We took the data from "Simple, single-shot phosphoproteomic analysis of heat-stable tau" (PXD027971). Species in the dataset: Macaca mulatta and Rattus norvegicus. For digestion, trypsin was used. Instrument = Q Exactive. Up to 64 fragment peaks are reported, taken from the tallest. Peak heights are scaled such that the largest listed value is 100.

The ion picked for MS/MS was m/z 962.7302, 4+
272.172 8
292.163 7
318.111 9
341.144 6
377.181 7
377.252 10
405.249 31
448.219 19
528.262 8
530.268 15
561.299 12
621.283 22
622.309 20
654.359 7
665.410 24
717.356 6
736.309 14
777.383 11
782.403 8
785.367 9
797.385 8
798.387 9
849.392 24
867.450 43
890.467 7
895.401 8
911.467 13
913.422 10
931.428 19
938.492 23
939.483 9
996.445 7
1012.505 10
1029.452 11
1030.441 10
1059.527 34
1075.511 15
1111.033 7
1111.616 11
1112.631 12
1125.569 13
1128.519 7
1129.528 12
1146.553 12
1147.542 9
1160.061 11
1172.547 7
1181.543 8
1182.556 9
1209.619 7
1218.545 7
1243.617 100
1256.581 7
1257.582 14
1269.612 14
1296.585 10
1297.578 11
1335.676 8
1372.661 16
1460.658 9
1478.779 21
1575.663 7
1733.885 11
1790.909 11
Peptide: ALDEVTSSQPPPLPPPPPPAQETQEPSPILDSEETR via the M+1 peak (prob. 90%)
Elemental formula: C168H264N42O61 | Theoretical neutral mass: 3845.8847 Da | Share of listed intensity explained: 42% | Backbone bonds with an ion: 11 of 35 | From protein: Drebrin (DBN1, F6WFH5) | Position in protein: 401-436 | Residues whose order the peaks leave open: A1-V5, T6-Q9, P10-L13, P17-Q24, P28-I29, S32-R36
Fragment assignments:
272.172 8 n/a
292.163 7 PPP internal
318.111 9 n/a
341.144 6 n/a
377.181 7 n/a
377.252 10 n/a
405.249 31 PPPL internal
448.219 19 n/a
528.262 8 b5
530.268 15 y9++
561.299 12 n/a
621.283 22 y5
622.309 20 y11++
654.359 7 n/a
665.410 24 n/a
717.356 6 n/a
736.309 14 y6
777.383 11 n/a
782.403 8 n/a
785.367 9 b8-H2O
797.385 8 n/a
798.387 9 n/a
849.392 24 y7
867.450 43 n/a
890.467 7 n/a
895.401 8 n/a
911.467 13 n/a
913.422 10 b9-H2O
931.428 19 b9
938.492 23 n/a
939.483 9 n/a
996.445 7 n/a
1012.505 10 n/a
1029.452 11 n/a
1030.441 10 n/a
1059.527 34 y9
1075.511 15 n/a
1111.033 7 y20++
1111.616 11 n/a
1112.631 12 n/a
1125.569 13 n/a
1128.519 7 n/a
1129.528 12 y10-NH3
1146.553 12 y10
1147.542 9 n/a
1160.061 11 n/a
1172.547 7 n/a
1181.543 8 n/a
1182.556 9 n/a
1209.619 7 n/a
1218.545 7 n/a
1243.617 100 y11
1256.581 7 n/a
1257.582 14 n/a
1269.612 14 n/a
1296.585 10 n/a
1297.578 11 n/a
1335.676 8 b13
1372.661 16 y12
1460.658 9 n/a
1478.779 21 n/a
1575.663 7 n/a
1733.885 11 n/a
1790.909 11 n/a